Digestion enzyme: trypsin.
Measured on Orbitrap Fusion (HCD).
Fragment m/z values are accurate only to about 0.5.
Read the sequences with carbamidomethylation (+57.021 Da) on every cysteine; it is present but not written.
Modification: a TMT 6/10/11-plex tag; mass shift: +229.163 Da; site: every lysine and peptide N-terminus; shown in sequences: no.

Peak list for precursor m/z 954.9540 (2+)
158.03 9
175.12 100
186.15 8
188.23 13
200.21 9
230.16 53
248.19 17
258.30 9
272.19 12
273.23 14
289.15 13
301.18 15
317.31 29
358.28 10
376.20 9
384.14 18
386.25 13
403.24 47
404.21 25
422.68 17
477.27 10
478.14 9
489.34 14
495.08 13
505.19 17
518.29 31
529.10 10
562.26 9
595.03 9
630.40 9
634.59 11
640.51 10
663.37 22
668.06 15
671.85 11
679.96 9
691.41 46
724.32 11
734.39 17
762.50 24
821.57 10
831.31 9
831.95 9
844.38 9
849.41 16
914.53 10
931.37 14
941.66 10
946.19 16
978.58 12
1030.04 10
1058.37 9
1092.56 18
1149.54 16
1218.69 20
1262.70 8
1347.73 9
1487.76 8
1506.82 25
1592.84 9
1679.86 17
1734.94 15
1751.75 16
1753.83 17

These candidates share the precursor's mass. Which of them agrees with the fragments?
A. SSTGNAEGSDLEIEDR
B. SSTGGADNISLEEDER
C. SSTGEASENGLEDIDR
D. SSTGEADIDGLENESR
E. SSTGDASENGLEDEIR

The answer is C, SSTGEASENGLEDIDR. Matching the b and y ions to the spectrum gives 8 for A, 8 for B, 20 for C, 12 for D and 9 for E.

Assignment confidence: 99%
Identified fragments: 158.03 is y1-NH3 | 175.12 is y1 | 272.19 is y2-H2O | 289.15 is a1 | 317.31 is b1 | 376.20 is a2 | 386.25 is b2-H2O or y3-NH3 | 403.24 is y3 | 477.27 is a3 | 505.19 is b3 | 518.29 is y4 | 562.26 is b4 | 630.40 is y5-NH3 | 663.37 is a5 | 691.41 is b5 | 734.39 is a6 | 762.50 is b6 | 849.41 is b7 | 931.37 is y8 | 946.19 is precursor-H2O 2+ | 978.58 is b8 | 1092.56 is b9 | 1149.54 is b10 | 1218.69 is y11 | 1262.70 is b11 | 1347.73 is y12 | 1506.82 is b13 | 1592.84 is y15 | 1734.94 is b15